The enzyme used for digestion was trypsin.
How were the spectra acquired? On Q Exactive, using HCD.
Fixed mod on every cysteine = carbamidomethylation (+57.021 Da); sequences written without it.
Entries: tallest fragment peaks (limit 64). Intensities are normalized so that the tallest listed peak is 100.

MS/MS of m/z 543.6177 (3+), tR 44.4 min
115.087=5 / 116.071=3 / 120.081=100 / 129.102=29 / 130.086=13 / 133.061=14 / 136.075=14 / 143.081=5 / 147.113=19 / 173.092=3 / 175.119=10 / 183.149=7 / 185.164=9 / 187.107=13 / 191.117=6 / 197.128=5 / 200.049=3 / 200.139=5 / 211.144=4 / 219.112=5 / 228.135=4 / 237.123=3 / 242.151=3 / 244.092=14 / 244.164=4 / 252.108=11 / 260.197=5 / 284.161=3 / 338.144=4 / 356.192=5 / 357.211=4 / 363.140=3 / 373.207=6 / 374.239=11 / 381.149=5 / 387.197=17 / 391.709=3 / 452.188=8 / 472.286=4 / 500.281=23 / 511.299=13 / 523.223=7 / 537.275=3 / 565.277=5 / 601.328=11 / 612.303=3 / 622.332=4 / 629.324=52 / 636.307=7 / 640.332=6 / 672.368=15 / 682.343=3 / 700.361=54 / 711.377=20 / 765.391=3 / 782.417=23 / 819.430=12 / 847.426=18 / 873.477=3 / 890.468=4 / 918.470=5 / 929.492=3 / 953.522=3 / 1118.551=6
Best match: RTELEAFAAEHNIK (confidence 99%)
Bond coverage: 11 of 13 | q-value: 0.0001 | Observed mass: 1627.831 Da
Fragment ions:
115.087 internal-AA-CO
120.081 Imm-F
129.102 y1-H2O
130.086 y1-NH3
143.081 internal-AA
147.113 y1
191.117 internal-AF-CO
200.139 internal-NI-CO
219.112 internal-AF
228.135 internal-NI
252.108 internal-HN
260.197 y2
338.144 internal-AEH
356.192 y6++
357.211 y3-NH3
363.140 internal-EHN-H2O
374.239 y3
381.149 internal-EHN
387.197 b3
391.709 y7++
452.188 internal-AEHN
472.286 a4
500.281 b4
511.299 y4
565.277 y10++
601.328 a5
612.303 b5-NH3
622.332 y5-H2O
629.324 b5
640.332 y5
672.368 a6
682.343 b6-H2O
700.361 b6
711.377 y6
765.391 y7-NH3
782.417 y7
819.430 a7
847.426 b7
890.468 a8
918.470 b8
929.492 y8
1118.551 b10